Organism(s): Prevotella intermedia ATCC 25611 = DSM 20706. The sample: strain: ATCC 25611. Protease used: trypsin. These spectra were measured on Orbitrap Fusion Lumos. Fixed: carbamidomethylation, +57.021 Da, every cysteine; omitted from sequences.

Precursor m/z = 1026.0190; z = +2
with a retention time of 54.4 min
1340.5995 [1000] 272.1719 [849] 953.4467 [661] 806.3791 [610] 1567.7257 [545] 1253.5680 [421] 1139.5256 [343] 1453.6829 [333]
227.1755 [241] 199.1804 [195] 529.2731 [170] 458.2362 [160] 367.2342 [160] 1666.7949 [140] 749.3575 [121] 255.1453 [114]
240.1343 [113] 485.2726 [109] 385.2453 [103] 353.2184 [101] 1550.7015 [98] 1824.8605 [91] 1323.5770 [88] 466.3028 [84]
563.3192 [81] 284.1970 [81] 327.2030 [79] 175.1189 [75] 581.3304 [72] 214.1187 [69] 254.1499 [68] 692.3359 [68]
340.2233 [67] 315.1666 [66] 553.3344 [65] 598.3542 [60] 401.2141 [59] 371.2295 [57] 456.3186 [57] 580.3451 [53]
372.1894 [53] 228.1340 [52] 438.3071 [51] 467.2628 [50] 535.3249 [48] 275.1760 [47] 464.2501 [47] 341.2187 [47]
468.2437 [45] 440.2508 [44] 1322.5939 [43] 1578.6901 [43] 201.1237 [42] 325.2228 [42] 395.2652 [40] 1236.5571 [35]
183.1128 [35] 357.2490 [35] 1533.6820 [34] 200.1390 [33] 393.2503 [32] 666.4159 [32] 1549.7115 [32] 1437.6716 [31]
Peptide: LLGTVNLSNWFGGYAGEPR
Match confidence: very strong
Mods: none
Chemical formula: C94H139N25O27
Precursor error: -1.8 ppm
Share of listed intensity explained: 85%
Bonds covered: 17 of 18
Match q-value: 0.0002
Measured neutral mass: 2050.023 Da
Cleavage: one end was not made by the enzyme
Stretches of unproven order: none
Peak annotations: 175.12 (y1), 183.11 (internal-TV-H2O), 199.18 (a2), 200.14 (internal-NL-CO), 201.12 (internal-TV), 214.12 (internal-VN), 227.18 (b2), 228.13 (internal-NL), 255.15 (y2-NH3), 272.17 (y2), 284.20 (b3), 315.17 (internal-TVN), 327.20 (internal-VNL), 357.25 (a4), 367.23 (b4-H2O), 371.23 (internal-LGTV), 372.19 (internal-GTVN), 385.25 (b4), 401.21 (y3), 458.24 (y4), 466.30 (b5-H2O), 529.27 (y5), 580.35 (b6-H2O), 581.33 (b6-NH3), 598.35 (b6), 692.34 (y6), 749.36 (y7), 806.38 (y8), 953.45 (y9), 1139.53 (y10), 1253.57 (y11), 1322.59 (y12-H2O), 1323.58 (y12-NH3), 1340.60 (y12), 1453.68 (y13), 1549.71 (y14-H2O), 1550.70 (y14-NH3), 1567.73 (y14), 1666.79 (y15), 1824.86 (y17)